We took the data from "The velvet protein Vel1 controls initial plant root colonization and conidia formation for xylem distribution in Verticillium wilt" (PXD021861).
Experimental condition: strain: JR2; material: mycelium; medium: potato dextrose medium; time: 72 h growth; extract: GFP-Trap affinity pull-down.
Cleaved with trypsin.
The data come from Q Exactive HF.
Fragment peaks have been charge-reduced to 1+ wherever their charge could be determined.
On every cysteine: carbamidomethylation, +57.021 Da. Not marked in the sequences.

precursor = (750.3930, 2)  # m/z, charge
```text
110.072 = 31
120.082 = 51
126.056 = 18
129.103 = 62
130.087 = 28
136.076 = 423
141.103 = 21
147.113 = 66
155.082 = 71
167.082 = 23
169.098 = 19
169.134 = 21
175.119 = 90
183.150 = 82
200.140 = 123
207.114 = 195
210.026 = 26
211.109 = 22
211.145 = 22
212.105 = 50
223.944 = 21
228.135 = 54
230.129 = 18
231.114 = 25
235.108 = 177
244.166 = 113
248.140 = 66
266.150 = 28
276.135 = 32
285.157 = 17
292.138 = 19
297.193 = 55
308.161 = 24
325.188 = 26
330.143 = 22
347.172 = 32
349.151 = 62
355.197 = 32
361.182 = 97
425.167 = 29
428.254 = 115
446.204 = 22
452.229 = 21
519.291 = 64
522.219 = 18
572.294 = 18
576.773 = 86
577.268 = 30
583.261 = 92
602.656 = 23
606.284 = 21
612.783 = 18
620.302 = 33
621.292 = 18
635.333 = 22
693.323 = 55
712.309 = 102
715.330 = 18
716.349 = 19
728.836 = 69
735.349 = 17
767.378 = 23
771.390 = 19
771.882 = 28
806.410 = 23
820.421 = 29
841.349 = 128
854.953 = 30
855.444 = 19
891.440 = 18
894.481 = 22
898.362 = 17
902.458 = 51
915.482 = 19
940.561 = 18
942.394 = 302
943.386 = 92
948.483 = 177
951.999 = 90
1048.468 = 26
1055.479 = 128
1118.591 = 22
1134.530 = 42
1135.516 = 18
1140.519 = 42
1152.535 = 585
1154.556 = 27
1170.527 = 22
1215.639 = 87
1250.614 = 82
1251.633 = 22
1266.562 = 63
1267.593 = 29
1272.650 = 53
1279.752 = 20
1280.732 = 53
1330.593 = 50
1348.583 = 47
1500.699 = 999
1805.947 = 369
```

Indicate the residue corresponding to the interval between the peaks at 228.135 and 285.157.
The residue mass of glycine (G) is 57.021, which matches the gap of 57.022.

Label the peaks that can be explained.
[(147.113, "y1+ +K"), (244.166, "y2+ +P"), (820.421, "y7+"), (948.483, "y9+ +GA"), (1118.591, "y11+ +GL"), (1215.639, "y12+ +P"), (1272.650, "y13+ +G"), (228.135, "b2+ +NI"), (285.157, "b3+ +G"), (129.103, "y1-H2O+"), (130.087, "y1-NH3+"), (355.197, "y3-H2O+"), (211.109, "b2-NH3+"), (200.140, "a2+"), (136.076, "Y immonium")]

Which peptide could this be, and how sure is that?
NIGPGLGAGNIYEPK 0.99